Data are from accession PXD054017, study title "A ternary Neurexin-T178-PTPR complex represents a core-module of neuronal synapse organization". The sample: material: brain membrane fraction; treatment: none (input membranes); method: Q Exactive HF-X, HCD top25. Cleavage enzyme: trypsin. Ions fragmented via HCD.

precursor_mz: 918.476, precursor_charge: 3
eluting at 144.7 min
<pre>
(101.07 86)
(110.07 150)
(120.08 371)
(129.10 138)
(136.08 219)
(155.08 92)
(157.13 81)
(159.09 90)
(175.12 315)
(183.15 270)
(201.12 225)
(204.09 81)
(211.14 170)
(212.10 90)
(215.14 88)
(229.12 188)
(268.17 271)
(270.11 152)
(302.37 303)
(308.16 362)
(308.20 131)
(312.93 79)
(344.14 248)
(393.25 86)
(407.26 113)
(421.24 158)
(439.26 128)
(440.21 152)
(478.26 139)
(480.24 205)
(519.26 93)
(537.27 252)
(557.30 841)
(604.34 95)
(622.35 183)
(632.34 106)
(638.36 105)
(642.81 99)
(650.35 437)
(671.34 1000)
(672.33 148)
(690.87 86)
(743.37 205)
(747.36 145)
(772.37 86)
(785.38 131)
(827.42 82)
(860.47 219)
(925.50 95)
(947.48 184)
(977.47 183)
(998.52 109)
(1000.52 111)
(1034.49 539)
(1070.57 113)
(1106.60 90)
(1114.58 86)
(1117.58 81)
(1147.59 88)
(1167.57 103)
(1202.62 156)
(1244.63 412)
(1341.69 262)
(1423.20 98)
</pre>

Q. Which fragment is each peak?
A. y1 +R (175.12), y5 (557.30), y6 +D (672.33), y7 +A (743.37), y9 +SF (977.47), y10 +G (1034.49), y11 +L (1147.59), y12 +P (1244.63), y13 +P (1341.69), y13²⁺ (671.34), y19²⁺ (947.48), b3 +(-17.03)-QVP (308.16), b4 +L (421.24), b5 +G (478.26), b8 +PDG (747.36), b9 +L (860.47), b11 +PL (1070.57), y9-H2O²⁺ (480.24), a4 (393.25), int GP (155.08), int PL-CO (183.15), int LD-CO (201.12), int PL (211.14), int GGP (212.10), int LD (229.12), int PLG (268.17), int GPD (270.11), int PPL (308.20), int PLLD (439.26), int PLGPDG (537.27), Q immonium (101.07), F immonium (120.08)

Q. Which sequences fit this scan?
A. (-17.03)-QVPLGPDGLPLLDGGPPLGSFADGPLDR
Assignment confidence: 0.99

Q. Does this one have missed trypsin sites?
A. No, none.

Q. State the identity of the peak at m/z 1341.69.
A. The signal at m/z 1341.69 corresponds to y13, namely the last 13 residues (PPLGSFADGPLDR), charge 1+.

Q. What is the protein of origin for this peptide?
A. Splicing regulator ARVCF (Arvcf, P98203, Mus musculus), residues 139 to 166 (shared; other genes: 2).

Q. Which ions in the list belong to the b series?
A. b3, b4, b5, b8, b9 and b11.